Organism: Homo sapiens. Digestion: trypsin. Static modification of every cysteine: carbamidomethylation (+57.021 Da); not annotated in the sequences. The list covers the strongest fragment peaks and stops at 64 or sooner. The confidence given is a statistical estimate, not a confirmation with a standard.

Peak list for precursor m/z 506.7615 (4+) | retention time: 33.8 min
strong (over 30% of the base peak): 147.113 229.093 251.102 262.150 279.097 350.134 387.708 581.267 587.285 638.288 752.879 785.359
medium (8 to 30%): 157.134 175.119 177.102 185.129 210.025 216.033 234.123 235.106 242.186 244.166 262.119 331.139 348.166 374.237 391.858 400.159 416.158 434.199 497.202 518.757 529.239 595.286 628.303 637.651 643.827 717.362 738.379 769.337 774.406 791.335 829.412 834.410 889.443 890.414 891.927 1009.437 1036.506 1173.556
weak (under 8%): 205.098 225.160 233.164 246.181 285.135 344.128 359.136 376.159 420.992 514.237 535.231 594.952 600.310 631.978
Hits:
  LKDYAFIHFDERDGAVK	confident
PTMs: none
Calculated mass: 2023.0163 Da
Share of listed intensity explained: 40%
Bonds covered: 13 of 16
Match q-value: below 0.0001
Neutral mass: 2023.017 Da
Explained peaks:
147.11: y1
225.16: b2-17
242.19: b2
246.18: y2
350.13: int(DYA)
374.24: y4
387.71: y7^2+
391.86: y10^3+
400.16: int(HFD)
497.20: int(DYAF)
518.76: y9^2+
587.29: y10^2+
594.95: y15^3+
595.29: y15^3+ M+1
637.65: y16^3+
643.83: y11^2+
717.36: y12^2+
738.38: b6
752.88: y13^2+
774.41: y7
834.41: y14^2+
889.44: y8
891.93: y15^2+
1036.51: y9
1173.56: y10
Further peaks fit a co-eluting peptide: GGNFGFGDSR [z=2] - y1 175.12, b3 229.09, y2 262.15, b4 376.16, y4 434.20, y5 581.27, y6 638.29, y7 785.36